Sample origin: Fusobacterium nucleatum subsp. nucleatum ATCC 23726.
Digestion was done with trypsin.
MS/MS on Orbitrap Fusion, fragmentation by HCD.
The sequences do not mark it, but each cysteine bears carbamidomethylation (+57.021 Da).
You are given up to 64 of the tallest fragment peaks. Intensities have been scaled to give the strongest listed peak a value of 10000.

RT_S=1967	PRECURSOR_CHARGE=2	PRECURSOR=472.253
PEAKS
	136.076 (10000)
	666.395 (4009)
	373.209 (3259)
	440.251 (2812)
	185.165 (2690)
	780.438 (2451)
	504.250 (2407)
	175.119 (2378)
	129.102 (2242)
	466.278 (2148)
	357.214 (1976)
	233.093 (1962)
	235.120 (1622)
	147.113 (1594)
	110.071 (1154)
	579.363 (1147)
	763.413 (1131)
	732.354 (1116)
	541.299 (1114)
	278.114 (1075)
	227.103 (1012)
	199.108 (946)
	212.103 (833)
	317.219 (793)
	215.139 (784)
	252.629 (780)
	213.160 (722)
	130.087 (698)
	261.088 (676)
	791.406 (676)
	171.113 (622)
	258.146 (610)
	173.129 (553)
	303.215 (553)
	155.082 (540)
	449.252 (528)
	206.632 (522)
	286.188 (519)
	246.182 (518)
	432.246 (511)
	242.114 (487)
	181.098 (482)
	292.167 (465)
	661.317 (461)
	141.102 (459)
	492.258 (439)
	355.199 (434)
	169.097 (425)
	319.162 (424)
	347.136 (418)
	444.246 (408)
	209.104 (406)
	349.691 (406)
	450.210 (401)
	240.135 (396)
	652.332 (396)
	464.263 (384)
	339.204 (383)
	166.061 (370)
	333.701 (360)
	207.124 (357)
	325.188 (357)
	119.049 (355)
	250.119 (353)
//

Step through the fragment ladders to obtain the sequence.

For precursor m/z 472.253 and charge 2+: neutral mass 942.491 Da.

y series, reading in from the C-terminus, initial value water plus a proton (19.018):
y1 175.119: +156.101 = R
y2 303.215: +128.096 = K
y3 466.278: +163.063 = Y
y4 579.363: +113.085 = L/I
y5 666.395: +87.032 = S
y6 780.438: +114.043 = N
Delta (MH+ - last y): 163.06 = Y

Assigned peptide YNSLYKR, theoretical mass 942.492 Da. Note that the steps do not separate L from I.

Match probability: 0.99
Ions assigned: y1 = 175.12; y2 = 303.22; y3 = 466.28; y4 = 579.36; y5 = 666.40; y5^2+ = 333.70; y6 = 780.44; b2 = 278.11; y2-17 = 286.19; y3-17 = 449.25; y5-17^2+ = 325.19; y6-17 = 763.41; b2-17 = 261.09; b3-18 = 347.14; a2 = 250.12; imm. Y = 136.08